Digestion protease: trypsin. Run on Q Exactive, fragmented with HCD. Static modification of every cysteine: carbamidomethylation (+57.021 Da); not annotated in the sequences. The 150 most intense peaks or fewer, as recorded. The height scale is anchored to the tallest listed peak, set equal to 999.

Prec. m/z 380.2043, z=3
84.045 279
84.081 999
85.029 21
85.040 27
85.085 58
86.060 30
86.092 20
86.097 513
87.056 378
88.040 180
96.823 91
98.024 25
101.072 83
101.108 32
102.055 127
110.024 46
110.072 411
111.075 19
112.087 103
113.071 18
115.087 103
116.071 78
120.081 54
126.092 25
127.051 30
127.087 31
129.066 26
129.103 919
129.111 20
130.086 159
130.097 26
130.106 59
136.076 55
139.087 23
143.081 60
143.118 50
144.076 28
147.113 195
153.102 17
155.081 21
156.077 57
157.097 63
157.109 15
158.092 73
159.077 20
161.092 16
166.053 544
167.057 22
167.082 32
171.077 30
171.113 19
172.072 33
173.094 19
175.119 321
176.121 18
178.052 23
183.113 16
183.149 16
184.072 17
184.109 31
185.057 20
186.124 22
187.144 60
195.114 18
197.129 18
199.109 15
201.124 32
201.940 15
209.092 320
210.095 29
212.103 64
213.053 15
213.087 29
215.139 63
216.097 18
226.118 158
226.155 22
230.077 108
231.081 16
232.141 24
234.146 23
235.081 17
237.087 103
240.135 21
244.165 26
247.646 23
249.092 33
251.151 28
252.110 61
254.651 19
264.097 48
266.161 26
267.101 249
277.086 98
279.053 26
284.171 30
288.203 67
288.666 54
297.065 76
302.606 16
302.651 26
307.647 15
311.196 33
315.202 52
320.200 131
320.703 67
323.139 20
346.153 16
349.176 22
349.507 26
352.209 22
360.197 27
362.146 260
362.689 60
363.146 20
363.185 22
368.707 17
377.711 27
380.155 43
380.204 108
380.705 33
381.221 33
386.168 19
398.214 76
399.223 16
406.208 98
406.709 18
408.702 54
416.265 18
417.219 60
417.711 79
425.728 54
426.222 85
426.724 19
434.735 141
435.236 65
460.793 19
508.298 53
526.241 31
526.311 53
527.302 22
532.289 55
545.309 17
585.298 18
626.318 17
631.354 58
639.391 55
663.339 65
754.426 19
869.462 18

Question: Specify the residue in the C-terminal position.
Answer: Lysine, written K.

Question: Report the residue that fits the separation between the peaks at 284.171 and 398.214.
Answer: Peak-to-peak difference 114.043; matches asparagine (N), residue mass 114.043.

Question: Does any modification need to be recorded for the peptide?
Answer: None to report.

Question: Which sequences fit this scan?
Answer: NGVNDIKNHK
P(correct): 0.99

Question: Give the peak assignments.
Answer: immonium K-NH3 (84.08), immonium K-NH3 13C (85.09), immonium L/I (86.10), a1 (87.06), immonium D (88.04), immonium K (101.11), immonium H (110.07), immonium H 13C (111.08), y1-H2O (129.10), y1-NH3 (130.09), a2 (144.08), y1 (147.11), b2 (172.07), y2-H2O (266.16), y2 (284.17), y5++ (320.20), y5++ 13C (320.70), b7-NH3++ (362.69), y6-H2O++ (368.71), y6++ (377.71), precursor+++ (380.20), GVND internal (386.17), y3 (398.21), y7-H2O++ (425.73), y7-NH3++ (426.22), y7-NH3++ 13C (426.72), y7++ (434.74), y7++ 13C (435.24), y4-H2O (508.30), y4 (526.31), y5 (639.39), y6 (754.43)

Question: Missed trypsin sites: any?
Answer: 1: after K7.

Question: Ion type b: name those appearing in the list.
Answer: b2.